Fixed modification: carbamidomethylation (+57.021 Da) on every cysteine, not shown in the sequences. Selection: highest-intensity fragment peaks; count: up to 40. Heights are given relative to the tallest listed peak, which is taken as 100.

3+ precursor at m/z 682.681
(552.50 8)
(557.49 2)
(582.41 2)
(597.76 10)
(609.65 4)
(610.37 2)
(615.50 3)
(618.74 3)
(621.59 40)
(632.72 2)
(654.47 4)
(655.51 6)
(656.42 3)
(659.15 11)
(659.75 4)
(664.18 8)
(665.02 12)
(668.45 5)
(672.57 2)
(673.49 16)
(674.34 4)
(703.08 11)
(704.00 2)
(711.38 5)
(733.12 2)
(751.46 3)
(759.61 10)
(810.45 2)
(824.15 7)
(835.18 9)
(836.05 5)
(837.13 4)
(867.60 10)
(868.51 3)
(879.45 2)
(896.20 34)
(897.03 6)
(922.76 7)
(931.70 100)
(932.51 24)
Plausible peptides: {"ALAGSELSVDRHVELMYR": "almost certain, 99%"}
PTMs: none
Chemical formula: C88H144N26O28S
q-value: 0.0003
Fragment assignments: {"552.50": "y8²⁺", "582.41": "y4", "597.76": "y15³⁺", "621.59": "y16³⁺", "703.08": "y11²⁺", "759.61": "y12²⁺", "867.60": "y14²⁺", "896.20": "y15²⁺", "931.70": "y16²⁺"}

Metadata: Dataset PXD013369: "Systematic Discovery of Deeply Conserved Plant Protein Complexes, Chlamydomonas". The sample material stems from Chlamydomonas reinhardtii. The sample: run type: fraction series; strain: UTEX 2337 (cell wall-less); material: whole cells; extract: nuclear extract (CelLytic PN kit); method: size exclusion fractionation (BioSep-SEC-s4000), Orbitrap Fusion; fraction: 34. Cleaved with trypsin. The fragment scans are low resolution (about ±0.5 m/z).